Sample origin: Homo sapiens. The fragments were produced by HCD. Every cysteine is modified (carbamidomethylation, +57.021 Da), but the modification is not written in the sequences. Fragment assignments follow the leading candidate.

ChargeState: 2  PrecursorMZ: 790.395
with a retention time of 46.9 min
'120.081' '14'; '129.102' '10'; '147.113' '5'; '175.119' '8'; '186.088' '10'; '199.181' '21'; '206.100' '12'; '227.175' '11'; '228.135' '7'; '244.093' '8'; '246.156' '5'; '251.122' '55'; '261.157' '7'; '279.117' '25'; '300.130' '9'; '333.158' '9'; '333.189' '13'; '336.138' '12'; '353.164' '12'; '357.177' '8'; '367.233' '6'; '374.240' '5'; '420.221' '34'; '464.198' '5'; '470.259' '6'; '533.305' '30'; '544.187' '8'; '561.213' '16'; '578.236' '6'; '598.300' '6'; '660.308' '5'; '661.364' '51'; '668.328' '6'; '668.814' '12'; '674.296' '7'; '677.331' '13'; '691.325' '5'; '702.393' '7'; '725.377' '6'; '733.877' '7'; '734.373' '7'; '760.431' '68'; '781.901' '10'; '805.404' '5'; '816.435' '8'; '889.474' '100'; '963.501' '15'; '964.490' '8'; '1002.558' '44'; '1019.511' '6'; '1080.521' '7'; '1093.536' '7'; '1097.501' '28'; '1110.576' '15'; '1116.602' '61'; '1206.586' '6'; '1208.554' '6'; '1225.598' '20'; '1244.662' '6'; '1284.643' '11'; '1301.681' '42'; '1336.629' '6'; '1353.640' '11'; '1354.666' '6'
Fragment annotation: {"y1 +R": 175.119, "y2 +A": 246.156, "y3 +S": 333.189, "y4 +S": 420.221, "y5 +L": 533.305, "y6 +Q": 661.364, "y7 +V": 760.431, "y8 +E": 889.474, "y9 +L": 1002.558, "y10 +N": 1116.602, "y11 +Q": 1244.662, "y12 +G": 1301.681, "b2 +MF": 279.117, "b3 +G": 336.138, "b4 +Q": 464.198, "b5 +N": 578.236, "b6 +L": 691.325, "b5-NH3": 561.213, "b6-NH3": 674.296, "a2": 251.122, "int(GQ)": 186.088, "int(NL)": 228.135, "int(GQN)": 300.130, "int(FGQ)": 333.158, "int(NLE)": 357.177, "int(LEVQ)": 470.259, "immonium F": 120.081}
Best match: MFGQNLEVQLSSAR, good
Modified residues: none
Molecular formula: C67H110N20O22S
Calculated mass: 1578.7824 Da
Cleavages seen: 12 of 13
Protein: Protein fuzzy homolog (FUZ, Q9BT04)
Residues: 51-64
Protein's organism: Homo sapiens
Precursor neutral mass: 1578.775 Da
Stretches of unproven order: M1-F2